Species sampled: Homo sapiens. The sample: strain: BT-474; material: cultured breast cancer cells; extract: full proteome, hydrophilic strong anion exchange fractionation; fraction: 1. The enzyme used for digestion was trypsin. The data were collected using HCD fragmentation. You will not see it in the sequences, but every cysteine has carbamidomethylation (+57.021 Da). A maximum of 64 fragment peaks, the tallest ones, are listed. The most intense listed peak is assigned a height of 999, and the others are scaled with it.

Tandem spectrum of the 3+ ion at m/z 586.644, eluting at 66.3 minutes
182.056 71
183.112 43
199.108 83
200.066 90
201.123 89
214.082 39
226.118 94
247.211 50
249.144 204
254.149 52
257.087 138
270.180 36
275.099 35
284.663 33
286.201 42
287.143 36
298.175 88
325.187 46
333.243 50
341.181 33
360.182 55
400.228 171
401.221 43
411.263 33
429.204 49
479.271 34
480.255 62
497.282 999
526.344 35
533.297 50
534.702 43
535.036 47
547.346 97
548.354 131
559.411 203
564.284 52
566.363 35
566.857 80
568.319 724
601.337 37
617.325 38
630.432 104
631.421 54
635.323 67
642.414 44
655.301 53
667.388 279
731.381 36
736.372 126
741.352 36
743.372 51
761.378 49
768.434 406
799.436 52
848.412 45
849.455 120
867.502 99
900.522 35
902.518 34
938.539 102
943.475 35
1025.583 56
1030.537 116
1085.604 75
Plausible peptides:
#1 [Carbamyl]-SSGPTSLFAVTVAPPGAR [confident, 99%]
Backbone bonds with an ion: 9 of 17; Protein: Heterogeneous nuclear ribonucleoprotein U (HNRNPU, Q00839); Taxon: Homo sapiens; Neutral mass: 1756.910 Da; Residues whose order the peaks leave open: S1-G3, P4-L7, P15-R18
Annotation:
400.228	y4
497.282	y5
249.144	y5++
568.319	y6
284.663	y6++
667.388	y7
768.434	y8
867.502	y9
938.539	y10
1085.604	y11
275.099	b3
480.255	y5-NH3
200.066	b2-H2O
257.087	b3-H2O
655.301	b7-H2O
183.112	int SL-H2O
199.108	int PT
201.123	int SL
226.118	int PGA
617.325	int PTSLFA